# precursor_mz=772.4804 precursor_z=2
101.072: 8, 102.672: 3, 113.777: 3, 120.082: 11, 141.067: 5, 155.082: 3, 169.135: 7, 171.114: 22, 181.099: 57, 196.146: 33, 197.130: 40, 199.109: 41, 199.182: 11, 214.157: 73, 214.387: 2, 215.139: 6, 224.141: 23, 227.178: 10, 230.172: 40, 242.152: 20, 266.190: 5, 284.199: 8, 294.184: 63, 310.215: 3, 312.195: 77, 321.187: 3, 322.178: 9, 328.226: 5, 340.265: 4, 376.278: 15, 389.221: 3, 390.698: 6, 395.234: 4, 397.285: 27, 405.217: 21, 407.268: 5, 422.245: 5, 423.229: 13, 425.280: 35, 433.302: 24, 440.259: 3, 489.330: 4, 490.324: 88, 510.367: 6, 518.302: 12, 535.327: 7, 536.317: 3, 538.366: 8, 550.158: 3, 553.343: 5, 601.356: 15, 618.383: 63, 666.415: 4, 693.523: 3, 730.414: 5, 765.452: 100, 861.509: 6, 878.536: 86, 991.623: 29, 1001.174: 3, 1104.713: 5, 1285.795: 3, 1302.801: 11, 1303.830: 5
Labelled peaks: y1 376.278, y2 433.302, y3 490.324, y4 618.383, y5 765.452, y6 878.536, y7 991.623, y8 1104.713, y10 1302.801, b2 242.152, b4 440.259, b5 553.343, y4-NH3 601.356, y6-NH3 861.509, y10-NH3 1285.795, b2-H2O 224.141, b3-NH3 322.178, b4-H2O 422.245, b4-NH3 423.229, b5-H2O 535.327, b5-NH3 536.317, a1 101.072, a2 214.157, PT-CO internal 171.114, PT-H2O internal 181.099, TL-H2O internal 197.130, PT internal 199.109, LI-CO internal 199.182, TL internal 215.139, LI internal 227.178, LPT-H2O internal 294.184, TLI-H2O internal 310.215, LPT internal 312.195, TLI internal 328.226, LIL internal 340.265, LFQ internal 389.221, LPTL internal 425.280, PTLIL internal 538.366, imm(F) 120.082, cleaved tag 230.172
Possible sequences:
- QLPTLILFQGGK(+229.16) - fairly high, 90%
Modifications: a TMT 6/10/11-plex tag on K12; Elemental formula: C70[13C]4H123N16[15N]O18; Precursor error: +8.2 ppm; Bonds covered: 9 of 11; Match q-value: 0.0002; Protein match: Thioredoxin-related transmembrane protein 2 (Tmx2, Q9D710); Position in protein: 216-227; Taxon: Mus musculus; Residues the ladder does not order: Q1-L2, P3-T4

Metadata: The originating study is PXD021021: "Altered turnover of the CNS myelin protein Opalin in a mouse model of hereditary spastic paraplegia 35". The sample is from Mus musculus. Sample conditions: material: brain myelin; mixed conditions: wild type and FA2H knockout at 6, 13 and 17 months. The protease used was trypsin. Run on LTQ Orbitrap Velos. Fragment peaks have been charge-reduced to 1+ wherever their charge could be determined.